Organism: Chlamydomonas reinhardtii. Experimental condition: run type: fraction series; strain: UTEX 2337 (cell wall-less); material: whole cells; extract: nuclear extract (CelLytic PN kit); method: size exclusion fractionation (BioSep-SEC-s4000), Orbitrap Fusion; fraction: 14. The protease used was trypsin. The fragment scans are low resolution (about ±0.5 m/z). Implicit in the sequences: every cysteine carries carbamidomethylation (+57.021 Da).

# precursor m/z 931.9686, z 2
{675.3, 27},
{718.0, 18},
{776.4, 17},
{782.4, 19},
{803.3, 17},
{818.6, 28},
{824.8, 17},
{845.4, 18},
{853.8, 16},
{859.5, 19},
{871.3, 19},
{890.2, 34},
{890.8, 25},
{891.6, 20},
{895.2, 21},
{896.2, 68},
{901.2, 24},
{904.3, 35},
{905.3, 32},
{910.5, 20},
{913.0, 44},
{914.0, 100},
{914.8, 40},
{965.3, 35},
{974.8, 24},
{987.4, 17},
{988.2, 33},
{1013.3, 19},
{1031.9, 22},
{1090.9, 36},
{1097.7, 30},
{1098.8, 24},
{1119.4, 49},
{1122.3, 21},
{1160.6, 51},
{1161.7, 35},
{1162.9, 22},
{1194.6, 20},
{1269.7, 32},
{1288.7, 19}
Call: LNVTFQGEEGIDAGGVTR (90%)
Modified residues: none | Elemental formula: C79H127N23O29 | Theoretical neutral mass: 1861.9170 Da | Cleavages seen: 5 of 17 | Protein's organism: Chlamydomonas reinhardtii | Measured neutral mass: 1861.923 Da
Assigned peaks:
675.3,y7
818.6,y16++
845.4,y9
1160.6,y12
1161.7,y12 isotope
1288.7,y13